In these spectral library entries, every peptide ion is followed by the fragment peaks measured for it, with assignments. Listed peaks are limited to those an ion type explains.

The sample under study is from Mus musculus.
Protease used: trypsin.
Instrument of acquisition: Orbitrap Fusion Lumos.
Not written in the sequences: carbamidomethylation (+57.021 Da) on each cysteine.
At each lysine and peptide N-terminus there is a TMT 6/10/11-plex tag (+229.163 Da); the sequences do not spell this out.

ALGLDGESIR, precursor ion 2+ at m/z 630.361
158.0923, Intensität 0.077 (y1-NH3)
173.1283, Intensität 0.080 (int. SI-CO)
175.1190, Intensität 0.446 (y1)
201.1231, Intensität 0.062 (int. SI)
230.1700, Intensität 0.594 (whole tag)
271.1761, Intensität 0.073 (y2-NH3)
273.2122, Intensität 0.214 (a1)
288.2027, Intensität 0.065 (y2)
301.2072, Intensität 0.353 (b1)
358.2082, Intensität 0.075 (y3-NH3)
375.2348, Intensität 0.232 (y3)
386.2963, Intensität 0.069 (a2)
414.2912, Intensität 0.161 (b2)
471.3128, Intensität 0.214 (b3)
556.4020, Intensität 0.072 (a4)
561.2990, Intensität 1.000 (y5)
584.3970, Intensität 0.200 (b4)
621.3563, Intensität 0.075 (p-H2O++)
676.3259, Intensität 0.069 (y6)
699.4237, Intensität 0.520 (b5)
756.4446, Intensität 0.207 (b6)
846.4307, Intensität 0.172 (y8)
857.4930, Intensität 0.109 (a7)
885.4874, Intensität 0.267 (b7)
944.5245, Intensität 0.072 (a8)
954.5079, Intensität 0.128 (b8-H2O)
959.5154, Intensität 0.253 (y9)
972.5195, Intensität 0.224 (b8)
Probability correct: 0.99

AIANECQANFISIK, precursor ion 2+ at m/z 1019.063
230.1697, Intensität 1.000 (whole tag)
273.2118, Intensität 0.328 (a1)
289.0975, Intensität 0.099 (int. CQ)
301.2066, Intensität 0.744 (b1)
376.2752, Intensität 0.471 (y1)
386.2962, Intensität 0.155 (a2)
414.2909, Intensität 0.417 (b2)
485.3276, Intensität 0.217 (b3)
489.3596, Intensität 0.191 (y2)
576.3913, Intensität 0.426 (y3)
599.3712, Intensität 0.333 (b4)
689.4741, Intensität 0.214 (y4)
728.4136, Intensität 0.236 (b5)
860.4504, Intensität 0.146 (y13-NH3++)
950.5876, Intensität 0.098 (y6)
1016.5021, Intensität 0.223 (b7)
1087.5377, Intensität 0.123 (b8)
1201.5824, Intensität 0.136 (b9)
1348.6528, Intensität 0.108 (b10)
Probability correct: 0.99

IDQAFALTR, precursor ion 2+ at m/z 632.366
112.0868, Intensität 0.059 (imm(R-NH3))
120.0804, Intensität 0.274 (imm(F))
175.1186, Intensität 0.505 (y1)
230.1699, Intensität 1.000 (whole tag)
244.0925, Intensität 0.089 (int. DQ)
259.1398, Intensität 0.225 (y2-NH3)
276.1661, Intensität 0.073 (y2)
290.1492, Intensität 0.076 (int. AFA)
315.1294, Intensität 0.094 (int. DQA)
315.2589, Intensität 0.291 (a1)
343.2538, Intensität 0.212 (b1)
372.2239, Intensität 0.111 (y3-NH3)
458.2808, Intensität 0.576 (b2)
460.2878, Intensität 0.089 (y4)
558.3438, Intensität 0.076 (a3)
586.3389, Intensität 0.378 (b3)
607.3550, Intensität 0.102 (y5)
629.3815, Intensität 0.105 (a4)
657.3762, Intensität 0.868 (b4)
678.3925, Intensität 0.140 (y6)
776.4504, Intensität 0.132 (a5)
788.4402, Intensität 0.084 (y7-H2O)
804.4448, Intensität 0.732 (b5)
806.4507, Intensität 0.916 (y7)
847.4869, Intensität 0.086 (a6)
875.4812, Intensität 0.851 (b6)
921.4780, Intensität 0.452 (y8)
988.5659, Intensität 0.144 (b7)
Probability correct: 0.99

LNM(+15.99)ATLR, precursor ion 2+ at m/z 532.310
158.0923, Intensität 0.163 (y1-NH3)
175.1188, Intensität 0.815 (y1)
230.1700, Intensität 1.000 (whole tag)
271.1761, Intensität 0.185 (y2-NH3)
288.2027, Intensität 0.187 (y2)
315.2590, Intensität 0.303 (a1)
343.2541, Intensität 0.309 (b1)
429.3019, Intensität 0.724 (a2)
457.2966, Intensität 0.348 (b2)
460.2874, Intensität 0.232 (y4)
540.3337, Intensität 0.381 (b3-CH4SO)
543.3246, Intensität 0.140 (y5-CH4SO)
611.3703, Intensität 0.415 (b4-CH4SO)
657.3666, Intensität 0.370 (y6-CH4SO)
712.4184, Intensität 0.713 (b5-CH4SO)
Probability correct: 0.99

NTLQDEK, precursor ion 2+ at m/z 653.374
230.1698, Intensität 1.000 (whole tag)
316.2176, Intensität 0.139 (a1)
344.2126, Intensität 0.390 (b1)
376.2752, Intensität 0.370 (y1)
417.2651, Intensität 0.151 (a2)
445.2597, Intensität 0.368 (b2)
487.3062, Intensität 0.055 (y2-H2O)
505.3174, Intensität 0.649 (y2)
530.3488, Intensität 0.096 (a3)
540.3341, Intensität 0.046 (b3-H2O)
558.3436, Intensität 0.239 (b3)
620.3446, Intensität 0.233 (y3)
644.3683, Intensität 0.096 (p-H2O++)
658.4083, Intensität 0.066 (a4)
686.4020, Intensität 0.207 (b4)
731.3757, Intensität 0.076 (y4-NH3)
748.4021, Intensität 0.241 (y4)
784.4019, Intensität 0.078 (b5-NH3)
801.4284, Intensität 0.581 (b5)
861.4861, Intensität 0.163 (y5)
902.4771, Intensität 0.048 (a6)
930.4708, Intensität 0.156 (b6)
962.5335, Intensität 0.193 (y6)
Probability correct: 0.99